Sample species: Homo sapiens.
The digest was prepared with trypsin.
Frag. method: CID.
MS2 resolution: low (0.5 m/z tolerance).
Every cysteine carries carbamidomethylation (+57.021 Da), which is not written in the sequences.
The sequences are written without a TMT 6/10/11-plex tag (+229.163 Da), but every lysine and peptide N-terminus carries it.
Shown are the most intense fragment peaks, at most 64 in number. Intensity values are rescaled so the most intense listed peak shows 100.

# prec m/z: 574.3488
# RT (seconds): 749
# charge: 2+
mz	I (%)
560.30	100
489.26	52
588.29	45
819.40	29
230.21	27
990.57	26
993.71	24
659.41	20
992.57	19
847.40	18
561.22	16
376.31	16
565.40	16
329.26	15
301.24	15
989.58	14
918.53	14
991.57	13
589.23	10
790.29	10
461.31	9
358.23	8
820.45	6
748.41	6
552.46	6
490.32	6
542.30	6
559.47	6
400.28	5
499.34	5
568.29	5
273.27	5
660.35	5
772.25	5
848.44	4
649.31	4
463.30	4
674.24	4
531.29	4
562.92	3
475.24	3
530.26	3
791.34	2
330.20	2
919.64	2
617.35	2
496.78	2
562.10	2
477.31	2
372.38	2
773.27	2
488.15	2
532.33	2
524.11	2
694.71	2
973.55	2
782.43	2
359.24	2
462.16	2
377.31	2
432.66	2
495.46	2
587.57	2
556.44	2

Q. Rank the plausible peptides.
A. {"AGMVPSK": "confident"}

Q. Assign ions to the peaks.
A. 273.27 = a1; 301.24 = b1; 376.31 = y1; 377.31 = y1 M+1; 461.31 = a3; 463.30 = y2; 489.26 = b3; 490.32 = b3 M+1; 542.30 = y3-H2O; 560.30 = y3; 561.22 = y3 M+1; 565.40 = p-H2O²⁺; 588.29 = b4; 589.23 = b4 M+1; 659.41 = y4; 660.35 = y4 M+1; 847.40 = y6; 848.44 = y6 M+1

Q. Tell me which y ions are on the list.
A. y1, y2, y3, y4 and y6.